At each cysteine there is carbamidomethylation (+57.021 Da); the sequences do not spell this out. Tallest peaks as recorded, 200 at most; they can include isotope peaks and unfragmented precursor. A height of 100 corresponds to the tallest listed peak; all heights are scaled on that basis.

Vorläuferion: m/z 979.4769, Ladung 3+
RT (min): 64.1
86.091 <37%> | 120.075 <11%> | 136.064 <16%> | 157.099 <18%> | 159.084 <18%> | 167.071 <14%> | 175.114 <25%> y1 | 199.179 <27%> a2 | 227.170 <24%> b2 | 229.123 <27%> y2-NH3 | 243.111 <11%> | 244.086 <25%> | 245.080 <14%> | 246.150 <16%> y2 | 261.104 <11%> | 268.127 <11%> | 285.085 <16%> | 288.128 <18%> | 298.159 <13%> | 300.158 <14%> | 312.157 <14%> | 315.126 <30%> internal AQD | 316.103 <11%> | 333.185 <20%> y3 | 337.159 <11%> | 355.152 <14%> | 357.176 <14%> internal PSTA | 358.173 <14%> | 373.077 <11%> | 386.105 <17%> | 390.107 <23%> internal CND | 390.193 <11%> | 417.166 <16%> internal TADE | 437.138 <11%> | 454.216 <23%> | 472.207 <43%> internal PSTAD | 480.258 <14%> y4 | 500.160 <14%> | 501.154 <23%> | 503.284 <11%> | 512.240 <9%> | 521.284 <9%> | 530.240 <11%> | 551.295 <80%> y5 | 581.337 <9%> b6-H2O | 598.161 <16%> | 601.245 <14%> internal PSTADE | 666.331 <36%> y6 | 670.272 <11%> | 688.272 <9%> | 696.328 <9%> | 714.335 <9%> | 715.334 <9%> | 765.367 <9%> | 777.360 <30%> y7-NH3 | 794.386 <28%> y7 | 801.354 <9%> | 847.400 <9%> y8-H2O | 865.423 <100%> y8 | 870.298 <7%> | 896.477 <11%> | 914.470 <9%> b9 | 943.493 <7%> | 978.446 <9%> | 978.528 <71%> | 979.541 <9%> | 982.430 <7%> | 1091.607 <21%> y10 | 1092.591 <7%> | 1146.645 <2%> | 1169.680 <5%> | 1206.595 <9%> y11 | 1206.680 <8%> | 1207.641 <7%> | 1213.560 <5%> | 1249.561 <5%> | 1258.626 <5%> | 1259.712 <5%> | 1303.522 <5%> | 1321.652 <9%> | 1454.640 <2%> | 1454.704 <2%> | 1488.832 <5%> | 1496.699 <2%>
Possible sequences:
- LLSPSTADEIWDQCNDLLAQDAFSAR (90%)
Modified residues: only the fixed ones
Precursor mass error: +14.7 ppm
Matched intensity: 46%
Measured neutral mass: 2935.409 Da

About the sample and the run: Phosphopeptide enrichment by HAMMOC (hydroxy acid-modified metal oxide chromatography) followed by LC-MS/MS; some runs analyse a precipitate fraction. Digestion: trypsin.